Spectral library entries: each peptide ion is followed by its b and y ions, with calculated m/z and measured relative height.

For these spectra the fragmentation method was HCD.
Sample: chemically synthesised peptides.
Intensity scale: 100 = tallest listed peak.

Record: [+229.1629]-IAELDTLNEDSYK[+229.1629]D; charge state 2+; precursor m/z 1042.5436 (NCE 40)
    343.254, 100 b1
    414.291, 67 b2
    491.303, 40 y2
    543.334, 98 b3
    654.366, 15 y3
    656.418, 19 b4
    741.398, 55 y4
    771.445, 77 b5
    856.425, 13 y5
    872.493, 24 b6
    976.025, 2 b13²⁺
    985.468, 5 y6
    985.577, 4 b7
    1099.510, 9 y7
    1212.595, 5 y8
    1228.662, 4 b9
    1313.642, 9 y9
    1343.689, 7 b10
    1428.669, 2 y10
    1430.721, 2 b11
    1541.753, 2 y11
    1593.785, 1 b12
    1741.833, 2 y13

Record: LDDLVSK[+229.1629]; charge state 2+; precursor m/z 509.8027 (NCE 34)
    229.118, 17 b2
    344.145, 67 b3
    376.276, 19 y1
    457.229, 9 b4
    463.308, 100 y2
    562.376, 55 y3
    675.460, 7 y4
    790.487, 8 y5
    905.514, 2 y6

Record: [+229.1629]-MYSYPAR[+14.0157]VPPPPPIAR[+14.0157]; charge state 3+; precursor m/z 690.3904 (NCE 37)
    189.135, 84 y1
    260.172, 4 y2
    284.184, 10 y5²⁺
    332.711, 17 y6²⁺
    361.211, 20 b1
    381.237, 28 y7²⁺
    429.763, 33 y8²⁺
    470.309, 6 y4
    524.274, 12 b2
    556.792, 48 b7²⁺
    567.361, 13 y5
    606.326, 93 b8²⁺
    611.306, 25 b3
    648.401, 9 y12²⁺
    654.852, 20 b9²⁺
    664.414, 35 y6
    703.379, 19 b10²⁺
    729.933, 3 y13²⁺
    751.905, 16 b11²⁺
    761.467, 33 y7
    774.369, 47 b4
    800.431, 6 b12²⁺
    854.980, 20 y15²⁺
    858.520, 100 y8
    871.422, 3 b5
    905.500, 15 b14²⁺
    941.018, 10 b15²⁺
    942.459, 16 b6
    1211.644, 3 b8

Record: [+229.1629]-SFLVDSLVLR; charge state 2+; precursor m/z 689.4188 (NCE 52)
    175.119, 100 y1
    288.203, 12 y2
    317.202, 53 b1
    387.271, 4 y3
    464.271, 42 b2
    577.355, 39 b3
    587.388, 17 y5
    676.423, 9 b4
    702.414, 1 y6
    791.450, 28 b5
    801.483, 1 y7
    878.482, 6 b6

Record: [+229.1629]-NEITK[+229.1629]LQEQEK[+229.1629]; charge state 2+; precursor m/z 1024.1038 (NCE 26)
    344.213, 18 b1
    376.276, 100 y1
    473.256, 41 b2
    505.318, 25 y2
    586.340, 40 b3
    633.377, 59 y3
    687.387, 20 b4
    707.919, 10 b8²⁺
    731.438, 16 y8²⁺
    762.419, 38 y4
    787.980, 35 y9²⁺
    836.470, 23 b10²⁺
    852.501, 16 y10²⁺
    890.478, 51 y5
    1003.562, 44 y6
    1044.645, 41 b5
    1157.729, 41 b6
    1285.788, 29 b7
    1360.820, 15 y7
    1414.831, 40 b8
    1461.868, 32 y8
    1671.932, 30 b10

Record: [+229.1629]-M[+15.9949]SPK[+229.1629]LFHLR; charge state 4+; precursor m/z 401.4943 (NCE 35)
    175.119, 58 y1
    213.135, 37 y3²⁺
    286.669, 10 y4²⁺
    288.203, 54 y2
    343.211, 2 y5²⁺
    348.229, 1 y6³⁺
    377.206, 18 b1
    380.580, 8 y7³⁺
    409.591, 2 y8³⁺
    425.262, 100 y3
    459.778, 67 b4²⁺
    464.238, 45 b2
    516.320, 14 b5²⁺
    521.840, 18 y6²⁺
    570.366, 11 y7²⁺
    572.330, 70 y4
    589.854, 2 b6²⁺
    613.882, 4 y8²⁺
    685.414, 27 y5

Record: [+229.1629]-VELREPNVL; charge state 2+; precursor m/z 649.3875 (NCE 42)
    132.102, 11 y1
    231.170, 16 y2
    329.239, 53 b1
    364.237, 58 b4²⁺
    420.751, 5 y7²⁺
    428.758, 32 b5²⁺
    442.266, 21 y4
    458.281, 100 b2
    477.285, 5 b6²⁺
    534.306, 53 b7²⁺
    571.365, 47 b3
    583.840, 11 b8²⁺
    727.410, 21 y6
    840.494, 74 y7
    969.536, 21 y8
    1067.605, 5 b7

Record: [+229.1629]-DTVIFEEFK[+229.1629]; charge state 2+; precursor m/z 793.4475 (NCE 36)
    345.197, 59 b1
    376.276, 62 y1
    446.245, 61 b2
    523.344, 52 y2
    545.313, 100 b3
    652.387, 36 y3
    658.397, 74 b4
    781.429, 31 y4
    805.466, 28 b5
    928.498, 50 y5
    934.508, 28 b6
    1041.582, 29 y6
    1063.551, 25 b7
    1140.650, 7 y7
    1210.619, 6 b8
    1241.698, 12 y8

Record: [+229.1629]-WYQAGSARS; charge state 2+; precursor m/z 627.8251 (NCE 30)
    262.151, 6 y2
    333.188, 7 y3
    416.250, 54 b1
    477.242, 11 y5
    548.279, 15 y6
    575.304, 100 b8²⁺
    579.313, 27 b2
    676.337, 22 y7
    707.371, 25 b3
    778.409, 25 b4
    835.430, 18 b5
    839.401, 58 y8
    922.462, 13 b6
    993.499, 14 b7